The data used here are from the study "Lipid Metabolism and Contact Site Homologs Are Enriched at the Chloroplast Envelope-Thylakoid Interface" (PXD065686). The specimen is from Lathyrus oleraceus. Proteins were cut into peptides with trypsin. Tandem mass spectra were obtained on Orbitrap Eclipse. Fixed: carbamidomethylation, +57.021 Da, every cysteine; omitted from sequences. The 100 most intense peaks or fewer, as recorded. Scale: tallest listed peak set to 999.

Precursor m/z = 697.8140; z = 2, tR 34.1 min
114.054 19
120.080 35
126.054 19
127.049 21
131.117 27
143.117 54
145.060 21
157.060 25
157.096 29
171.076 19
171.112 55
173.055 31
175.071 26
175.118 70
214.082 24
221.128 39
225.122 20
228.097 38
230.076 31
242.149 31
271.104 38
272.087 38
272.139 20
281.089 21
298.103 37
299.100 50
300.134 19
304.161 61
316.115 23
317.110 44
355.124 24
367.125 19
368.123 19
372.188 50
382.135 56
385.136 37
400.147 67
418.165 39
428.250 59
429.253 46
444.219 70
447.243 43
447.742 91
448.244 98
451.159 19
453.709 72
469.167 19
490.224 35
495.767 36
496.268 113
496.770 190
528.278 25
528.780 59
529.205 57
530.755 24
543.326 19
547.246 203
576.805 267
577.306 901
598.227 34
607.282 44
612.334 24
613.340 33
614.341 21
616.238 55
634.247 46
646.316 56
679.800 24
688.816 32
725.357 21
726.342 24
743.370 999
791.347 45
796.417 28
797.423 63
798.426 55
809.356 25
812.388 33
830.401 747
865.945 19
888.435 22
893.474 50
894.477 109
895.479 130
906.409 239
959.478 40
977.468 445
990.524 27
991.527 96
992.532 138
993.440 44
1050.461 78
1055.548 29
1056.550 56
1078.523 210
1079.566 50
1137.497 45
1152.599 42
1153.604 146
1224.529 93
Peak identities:
y1: 175.118
y2: 304.161
y4: 490.224
y5: 547.246
y6: 646.316
y7: 743.370
y7^2: 372.188
y8: 830.401
y9: 977.468
y10: 1078.523
b2: 173.055
b3: 230.076
b4: 317.110
y7-18: 725.357
y7-17: 726.342
y8-18: 812.388
y10-18^2: 530.755
b4-18: 299.100
b5-18: 400.147
b7-18: 634.247
a2: 145.060
precursor-18^2: 688.816
int VG: 157.096
int GEE-18: 298.103
int GEE: 316.115
imm(F): 120.080
Best match: GDGSTFSPVGGEER
Assignment confidence: near certain
Elemental formula: C57H87N17O24 | Calculated monoisotopic mass: 1393.6110 Da | Intensity explained: 41% | Bonds covered: 11 of 13 | From protein: Cytochrome P450 monooxygenase 37 (KIW84_044339, A0A9D5AVA3) | Species: Pisum sativum | Precursor neutral mass: 1393.613 Da | Order not fixed by the main ion series: G1-D2, G11-E12